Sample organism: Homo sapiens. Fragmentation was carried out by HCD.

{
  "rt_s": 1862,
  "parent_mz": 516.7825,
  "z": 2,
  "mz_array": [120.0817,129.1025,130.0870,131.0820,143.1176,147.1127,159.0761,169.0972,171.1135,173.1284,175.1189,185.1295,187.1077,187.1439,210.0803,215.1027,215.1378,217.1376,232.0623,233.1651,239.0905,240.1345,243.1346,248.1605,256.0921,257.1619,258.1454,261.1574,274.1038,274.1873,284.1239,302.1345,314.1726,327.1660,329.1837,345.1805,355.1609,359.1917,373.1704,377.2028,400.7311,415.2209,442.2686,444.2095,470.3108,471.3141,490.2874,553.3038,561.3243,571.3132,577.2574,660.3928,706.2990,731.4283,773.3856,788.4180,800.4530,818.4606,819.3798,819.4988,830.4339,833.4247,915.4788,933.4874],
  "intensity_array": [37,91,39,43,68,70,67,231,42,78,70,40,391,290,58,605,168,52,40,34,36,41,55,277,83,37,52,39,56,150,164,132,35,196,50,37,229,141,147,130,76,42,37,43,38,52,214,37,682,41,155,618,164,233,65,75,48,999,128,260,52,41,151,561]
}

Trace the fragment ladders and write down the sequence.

The 2+ precursor at m/z 516.7825 corresponds to a neutral mass of 1031.550 Da.

y ions, from the C-terminus, starting at water plus a proton (19.018):
y1 147.1127: +128.0949 = K
y2 248.1605: +101.0478 = T
y3 377.2028: +129.0423 = E
y4 490.2874: +113.0846 = L/I
y5 561.3243: +71.0369 = A
y6 660.3928: +99.0685 = V
y7 731.4283: +71.0355 = A
y8 818.4606: +87.0323 = S
y9 933.4874: +115.0268 = D
Remainder from the last y ion to MH+: 99.07 = V

Starting from a proton (1.007), the b series reads from the N-terminus:
b2 215.1027: +214.0954 = a gap, perhaps D + V
b3 302.1345: +87.0318 = S
b4 373.1704: +71.0359 = A

The peptide in the match is VDSAVALETK, at 1031.550 Da by calculation. The masses do not tell L from I, so that choice is not read from the ladders.

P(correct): 0.99
Labelled peaks:
818.4606	y8
561.3243	y5
660.3928	y6
215.1027	b2
933.4874	y9
187.1077	a2
248.1605	y2
731.4283	y7
355.1609	b4-H2O
490.2874	y4
215.1378	internal LE-CO
284.1239	b3-H2O
915.4788	y9-H2O
373.1704	b4
359.1917	y3-H2O
302.1345	b3
377.2028	y3
129.1025	y1-H2O
256.0921	internal DSA-H2O
400.7311	y8-H2O++
147.1127	y1
143.1176	internal AV-CO
159.0761	internal SA
274.1038	internal DSA
243.1346	internal LE
258.1454	internal SAV
329.1837	internal SAVA
800.4530	y8-H2O
131.0820	internal SA-CO
415.2209	internal ALET
171.1135	internal AV
240.1345	internal SAV-H2O
185.1295	internal AL
130.0870	y1-NH3
314.1726	internal ALE